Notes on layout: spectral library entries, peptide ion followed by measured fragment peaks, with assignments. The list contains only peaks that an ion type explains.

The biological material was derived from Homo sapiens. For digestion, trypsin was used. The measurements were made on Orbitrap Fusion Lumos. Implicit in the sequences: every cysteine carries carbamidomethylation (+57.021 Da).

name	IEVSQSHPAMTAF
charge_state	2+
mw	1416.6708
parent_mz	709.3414
(145.097, 8) = internal-TA-CO
(166.086, 35) = y_1
(173.092, 10) = internal-TA
(215.138, 71) = a_2
(237.123, 18) = y_2
(243.133, 100) = b_2
(342.204, 10) = b_3
(440.192, 9) = internal-SQSH
(472.221, 5) = internal-PAMTA
(475.243, 5) = b_9^2+
(637.301, 18) = y_6
(753.390, 8) = a_7
(774.365, 4) = y_7
(781.385, 13) = b_7
(861.385, 7) = y_8
(949.466, 11) = b_9
(1076.479, 33) = y_10
(1080.505, 12) = b_10
(1163.546, 11) = b_11-H2O
(1175.550, 31) = y_11
(1181.545, 6) = b_11
(1252.603, 7) = b_12
(1304.595, 13) = y_12
Estimated confidence: very strong, 99%

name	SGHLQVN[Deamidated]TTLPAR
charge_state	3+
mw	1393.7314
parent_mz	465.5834
(169.097, 3) = internal-PA
(172.108, 12) = y_3^2+
(175.119, 28) = y_1
(187.144, 14) = internal-TL-CO
(215.139, 3) = internal-TL
(229.129, 3) = y_2-NH3
(242.150, 3) = internal-LQ
(246.156, 14) = y_2
(251.150, 4) = internal-HL
(264.108, 3) = b_3-H2O
(282.119, 21) = b_3
(325.198, 4) = y_3-H2O
(326.179, 15) = y_3-NH3
(343.208, 100) = y_3
(367.208, 4) = a_4
(395.203, 17) = b_4
(456.292, 29) = y_4
(461.227, 3) = b_9-H2O^2+
(495.267, 5) = a_5
(523.262, 34) = b_5
(557.339, 42) = y_5
(594.332, 4) = a_6
(604.319, 2) = b_6-H2O
(605.309, 3) = b_6-NH3
(622.331, 23) = b_6
(658.386, 12) = y_6
(773.413, 10) = y_7
(820.395, 4) = b_8-H2O
(838.403, 2) = b_8
(921.440, 8) = b_9-H2O
(939.446, 3) = b_9
Estimated confidence: very strong, 99%

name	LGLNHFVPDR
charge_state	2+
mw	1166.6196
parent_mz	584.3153
(110.071, 45) = imm H
(120.080, 35) = imm F
(175.119, 96) = y_1
(385.701, 34) = y_6^2+
(387.198, 94) = y_3
(399.175, 19) = internal-NHF
(486.266, 57) = y_4
(507.300, 25) = a_5
(527.775, 32) = y_9^2+
(535.295, 17) = b_5
(575.804, 57) = precursor-NH3^2+
(633.334, 100) = y_5
(770.390, 48) = y_6
(781.445, 27) = b_7
Estimated confidence: very strong, 99%